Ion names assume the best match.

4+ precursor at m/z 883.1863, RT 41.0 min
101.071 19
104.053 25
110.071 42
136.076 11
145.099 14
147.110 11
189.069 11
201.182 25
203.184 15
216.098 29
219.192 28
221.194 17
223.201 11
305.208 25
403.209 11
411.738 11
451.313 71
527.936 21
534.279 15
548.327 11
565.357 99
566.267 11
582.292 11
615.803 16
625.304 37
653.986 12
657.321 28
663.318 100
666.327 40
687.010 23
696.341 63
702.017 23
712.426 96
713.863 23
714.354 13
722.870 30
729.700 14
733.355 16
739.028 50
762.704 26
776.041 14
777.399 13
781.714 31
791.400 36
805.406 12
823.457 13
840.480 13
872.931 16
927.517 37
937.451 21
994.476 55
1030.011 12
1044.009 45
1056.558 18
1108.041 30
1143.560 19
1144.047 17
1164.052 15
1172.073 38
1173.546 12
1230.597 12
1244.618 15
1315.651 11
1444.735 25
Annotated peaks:
| m/z | ion |
|---|---|
| 101.071 | Imm-Q |
| 104.053 | Imm-M |
| 110.071 | Imm-H |
| 136.076 | Imm-Y |
| 189.069 | internal-GM |
| 216.098 | internal-SQ |
| 403.209 | b(4)²⁺ |
| 451.313 | y(1) |
| 527.936 | b(10)³⁺ |
| 534.279 | b(2) |
| 548.327 | y(2)-NH3 |
| 565.357 | y(2) |
| 566.267 | b(6)²⁺ |
| 582.292 | b(11)³⁺ |
| 615.803 | b(7)²⁺ |
| 625.304 | b(12)³⁺ |
| 657.321 | b(8)-H2O²⁺ |
| 663.318 | b(13)³⁺ |
| 666.327 | b(8)²⁺ |
| 696.341 | b(14)³⁺ |
| 712.426 | y(3) |
| 713.863 | b(9)-H2O²⁺ |
| 714.354 | b(9)-NH3²⁺ |
| 722.870 | b(9)²⁺ |
| 739.028 | b(15)³⁺ |
| 762.704 | b(16)³⁺ |
| 781.714 | b(17)³⁺ |
| 791.400 | b(10)²⁺ |
| 805.406 | b(4) |
| 823.457 | y(4)-NH3 |
| 840.480 | y(4) |
| 872.931 | b(11)²⁺ |
| 927.517 | y(5) |
| 937.451 | b(12)²⁺ |
| 994.476 | b(13)²⁺ |
| 1044.009 | b(14)²⁺ |
| 1056.558 | y(6) |
| 1108.041 | b(15)²⁺ |
| 1143.560 | b(16)²⁺ |
| 1172.073 | b(17)²⁺ |
| 1230.597 | b(7) |
| 1244.618 | y(8) |
| 1315.651 | y(9) |
| 1444.735 | b(9) |
Proposed sequence: [+304.2054]-NDRDYYVTIHYENVQAGMESQFNK[+304.2054]
Confidence: almost certain
Mods: an iTRAQ 8-plex tag on the N-terminus and an iTRAQ 8-plex tag on K24
Error: -0.9 ppm
Intensity explained: 81%
Bonds covered: 20 of 23
Protein's organism: Penaeus vannamei
Measured neutral mass: 3528.716 Da

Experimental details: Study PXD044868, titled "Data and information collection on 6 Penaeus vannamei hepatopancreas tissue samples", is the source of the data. The sample material stems from Penaeus vannamei. Shrimp (Penaeus vannamei) were injected with dsRNA against interferon regulatory factor (PvIRF) or control EGFP dsRNA, then infected with white spot syndrome virus 12 h later. Hepatopancreas was collected 12 h after infection, pooled into three subgroups per group, and profiled by iTRAQ quantitative proteomics. The digesting enzyme was trypsin. The data come from Q Exactive HF.